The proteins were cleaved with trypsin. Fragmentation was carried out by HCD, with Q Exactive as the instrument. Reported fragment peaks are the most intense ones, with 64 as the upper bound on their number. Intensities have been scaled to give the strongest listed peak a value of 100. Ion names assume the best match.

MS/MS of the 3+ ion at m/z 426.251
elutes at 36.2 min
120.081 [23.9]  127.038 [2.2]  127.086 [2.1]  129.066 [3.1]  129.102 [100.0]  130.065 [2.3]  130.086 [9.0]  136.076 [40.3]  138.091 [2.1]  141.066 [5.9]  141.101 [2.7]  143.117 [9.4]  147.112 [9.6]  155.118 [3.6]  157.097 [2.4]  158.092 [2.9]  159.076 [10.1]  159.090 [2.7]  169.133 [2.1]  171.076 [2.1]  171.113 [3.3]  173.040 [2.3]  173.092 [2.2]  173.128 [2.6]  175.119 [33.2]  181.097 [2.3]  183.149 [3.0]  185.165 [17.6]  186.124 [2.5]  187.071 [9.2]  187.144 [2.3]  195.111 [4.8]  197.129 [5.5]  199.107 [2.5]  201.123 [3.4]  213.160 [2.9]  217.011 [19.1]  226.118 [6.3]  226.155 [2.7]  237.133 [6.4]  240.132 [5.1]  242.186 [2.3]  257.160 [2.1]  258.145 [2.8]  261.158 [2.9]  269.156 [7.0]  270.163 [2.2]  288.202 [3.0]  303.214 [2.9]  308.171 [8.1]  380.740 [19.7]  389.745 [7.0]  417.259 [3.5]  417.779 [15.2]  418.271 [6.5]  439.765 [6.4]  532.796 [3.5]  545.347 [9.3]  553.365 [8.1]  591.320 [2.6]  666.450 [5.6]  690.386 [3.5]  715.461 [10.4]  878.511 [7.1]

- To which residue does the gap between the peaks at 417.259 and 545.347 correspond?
  The gap comes to 128.088. The residue that fits is lysine (K), residue mass 128.095.

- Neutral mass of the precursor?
  First m/z − 1.00728, then × 3: 1275.731 Da.

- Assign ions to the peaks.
  175.119,y1
303.214,y2
417.259,y3
545.347,y4
715.461,y6
878.511,y7
439.765,y7++
532.796,y9++
213.160,b2
158.092,y1-NH3
185.165,a2
242.186,a3
136.076,imm. Y

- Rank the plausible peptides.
  1. LVGEYGLKNKR 99%

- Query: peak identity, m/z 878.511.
  mz=878.511; ion=y7; description=the last 7 residues (YGLKNKR), charge 1+

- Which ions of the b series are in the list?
  b2.

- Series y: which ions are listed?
  y1, y2, y3, y4, y6, y7 and y9.